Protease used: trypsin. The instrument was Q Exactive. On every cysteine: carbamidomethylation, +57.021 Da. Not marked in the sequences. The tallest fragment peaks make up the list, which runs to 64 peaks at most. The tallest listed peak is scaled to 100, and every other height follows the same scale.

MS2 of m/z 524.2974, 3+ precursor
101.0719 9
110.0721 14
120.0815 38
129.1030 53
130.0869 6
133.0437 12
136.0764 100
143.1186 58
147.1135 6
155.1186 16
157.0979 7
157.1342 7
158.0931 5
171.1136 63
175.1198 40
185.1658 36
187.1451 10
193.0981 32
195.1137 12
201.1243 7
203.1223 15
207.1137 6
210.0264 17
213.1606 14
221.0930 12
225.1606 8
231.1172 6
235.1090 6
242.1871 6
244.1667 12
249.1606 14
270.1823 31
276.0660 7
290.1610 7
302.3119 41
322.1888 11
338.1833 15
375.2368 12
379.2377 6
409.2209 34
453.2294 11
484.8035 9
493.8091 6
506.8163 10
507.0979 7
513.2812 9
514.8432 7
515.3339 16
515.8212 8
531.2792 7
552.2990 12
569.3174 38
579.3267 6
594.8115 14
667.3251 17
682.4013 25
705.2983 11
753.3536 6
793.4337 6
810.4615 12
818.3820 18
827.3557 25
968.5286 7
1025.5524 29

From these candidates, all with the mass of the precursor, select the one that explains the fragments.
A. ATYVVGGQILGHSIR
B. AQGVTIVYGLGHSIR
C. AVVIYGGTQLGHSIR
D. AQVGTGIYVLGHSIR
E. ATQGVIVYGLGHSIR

Result: C, AVVIYGGTQLGHSIR. In terms of matched b and y ions, the counts are 4 for A, 4 for B, 11 for C, 4 for D and 4 for E.

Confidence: 0.99
Fragment assignments:
* 175.1198 = y1
* 375.2368 = y3
* 569.3174 = y5
* 682.4013 = y6
* 810.4615 = y7
* 968.5286 = y9
* 1025.5524 = y10
* 513.2812 = y10(2+)
* 594.8115 = y11(2+)
* 171.1136 = b2
* 270.1823 = b3
* 158.0931 = y1-17
* 793.4337 = y7-17
* 143.1186 = a2
* 242.1871 = a3
* 185.1658 = int(VI-28)
* 193.0981 = int(YG-28)
* 201.1243 = int(SI)
* 213.1606 = int(VI)
* 221.0930 = int(YG)
* 338.1833 = int(HSI)
* 101.0719 = Imm-Q
* 110.0721 = Imm-H
* 136.0764 = Imm-Y